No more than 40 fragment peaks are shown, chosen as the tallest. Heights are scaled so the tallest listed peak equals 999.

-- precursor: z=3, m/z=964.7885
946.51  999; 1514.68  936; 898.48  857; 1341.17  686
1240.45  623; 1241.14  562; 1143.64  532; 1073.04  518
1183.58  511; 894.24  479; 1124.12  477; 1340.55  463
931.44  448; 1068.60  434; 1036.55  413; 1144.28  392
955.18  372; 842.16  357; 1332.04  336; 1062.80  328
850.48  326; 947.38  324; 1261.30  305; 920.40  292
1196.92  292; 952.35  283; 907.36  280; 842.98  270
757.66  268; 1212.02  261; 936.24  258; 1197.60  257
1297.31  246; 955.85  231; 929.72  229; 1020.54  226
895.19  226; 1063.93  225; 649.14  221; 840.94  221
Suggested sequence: LVSLSEQNLLDC[+57.0215]SKENMGC[+57.0215]N[+0.9840]GGLPQK
Reliability: favoured, 80%
Neutral mass: 2891.344 Da
Fragment matches:
- y16(2+), 898.48
- y22(2+), 1240.45
- y24(3+), 894.24
- y24(2+), 1340.55
- y9, 931.44
- y19(2+), 1068.60
- y17(2+), 955.18
- b23(2+), 1261.30
- y21(2+), 1196.92
- b16-H2O(2+) or b16-NH3(2+), 907.36
- b7, 757.66
- y23(2+), 1297.31
- y15(2+), 840.94

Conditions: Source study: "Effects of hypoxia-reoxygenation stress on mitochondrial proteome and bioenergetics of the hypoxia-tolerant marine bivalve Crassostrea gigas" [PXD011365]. Origin (species): Magallana gigas. Recorded for this sample: material: gill mitochondria; extract: phosphoprotein-enriched mitochondrial proteins. Proteolysis was carried out with trypsin. Tandem mass spectra were obtained by CID. Fragment m/z values are accurate only to about 0.5.